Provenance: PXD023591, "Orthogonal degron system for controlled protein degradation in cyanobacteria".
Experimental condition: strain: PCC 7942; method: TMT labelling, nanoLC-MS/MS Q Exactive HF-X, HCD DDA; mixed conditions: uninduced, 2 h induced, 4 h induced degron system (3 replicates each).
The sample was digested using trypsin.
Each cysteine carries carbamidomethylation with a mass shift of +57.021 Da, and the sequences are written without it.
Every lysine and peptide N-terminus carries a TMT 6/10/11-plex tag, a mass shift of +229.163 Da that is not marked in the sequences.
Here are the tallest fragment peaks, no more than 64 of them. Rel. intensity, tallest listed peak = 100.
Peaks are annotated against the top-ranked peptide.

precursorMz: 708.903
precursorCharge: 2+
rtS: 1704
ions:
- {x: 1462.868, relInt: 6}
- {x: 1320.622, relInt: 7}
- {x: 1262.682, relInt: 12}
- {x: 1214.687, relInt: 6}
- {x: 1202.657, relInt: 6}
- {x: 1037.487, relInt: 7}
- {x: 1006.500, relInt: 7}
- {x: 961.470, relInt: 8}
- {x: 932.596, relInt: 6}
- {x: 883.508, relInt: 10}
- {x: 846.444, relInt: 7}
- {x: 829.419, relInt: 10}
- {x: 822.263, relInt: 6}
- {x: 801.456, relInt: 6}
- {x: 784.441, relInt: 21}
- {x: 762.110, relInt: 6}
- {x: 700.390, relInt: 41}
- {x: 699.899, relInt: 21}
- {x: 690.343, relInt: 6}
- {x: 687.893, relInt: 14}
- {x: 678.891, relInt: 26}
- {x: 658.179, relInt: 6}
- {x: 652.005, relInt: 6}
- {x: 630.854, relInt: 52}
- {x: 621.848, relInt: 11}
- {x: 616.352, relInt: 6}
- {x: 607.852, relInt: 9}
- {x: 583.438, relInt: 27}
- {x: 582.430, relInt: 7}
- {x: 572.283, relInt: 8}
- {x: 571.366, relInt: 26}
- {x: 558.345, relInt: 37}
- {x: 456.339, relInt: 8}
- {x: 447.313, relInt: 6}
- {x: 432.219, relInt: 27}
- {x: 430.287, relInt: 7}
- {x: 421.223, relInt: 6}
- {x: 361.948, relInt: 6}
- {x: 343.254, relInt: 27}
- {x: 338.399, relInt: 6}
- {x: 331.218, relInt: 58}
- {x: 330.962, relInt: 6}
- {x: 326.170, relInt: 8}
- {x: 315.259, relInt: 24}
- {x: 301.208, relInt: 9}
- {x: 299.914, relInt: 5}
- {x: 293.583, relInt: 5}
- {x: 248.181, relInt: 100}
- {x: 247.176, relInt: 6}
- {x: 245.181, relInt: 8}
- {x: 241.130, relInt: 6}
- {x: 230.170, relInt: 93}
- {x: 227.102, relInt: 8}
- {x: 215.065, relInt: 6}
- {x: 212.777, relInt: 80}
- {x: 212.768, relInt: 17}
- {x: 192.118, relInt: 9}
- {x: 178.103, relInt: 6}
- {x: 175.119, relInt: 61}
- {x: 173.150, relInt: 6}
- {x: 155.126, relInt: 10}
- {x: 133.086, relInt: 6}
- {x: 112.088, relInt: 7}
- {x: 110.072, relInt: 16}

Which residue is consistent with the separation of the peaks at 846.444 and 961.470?
The spacing comes out at 115.026. That corresponds to aspartate (D), residue mass 115.027.

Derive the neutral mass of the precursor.
Neutral mass: 1415.791 Da; formula: (m/z − 1.00728) × 2.

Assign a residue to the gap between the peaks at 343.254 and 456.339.
A difference of 113.085 is observed; it matches leucine or isoleucine (L/I), residue mass 113.084.

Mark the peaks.
112.088 imm. R-NH3, 175.119 y_1, 230.170 intact tag, 315.259 a_1, 343.254 b_1, 456.339 b_2, 571.366 b_3, 616.352 y_5, 621.848 b_9²⁺, 699.899 p-H2O²⁺, 700.390 p-NH3²⁺, 801.456 b_5, 829.419 y_7-NH3, 846.444 y_7, 961.470 y_8

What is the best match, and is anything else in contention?
IIDTEGRVER (high, 99%)

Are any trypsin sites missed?
The enzyme failed to cut after R7, giving a count of 1.

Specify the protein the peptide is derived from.
Large ribosomal subunit protein bL31 (rpmE, Q31L35), residues 51 to 60.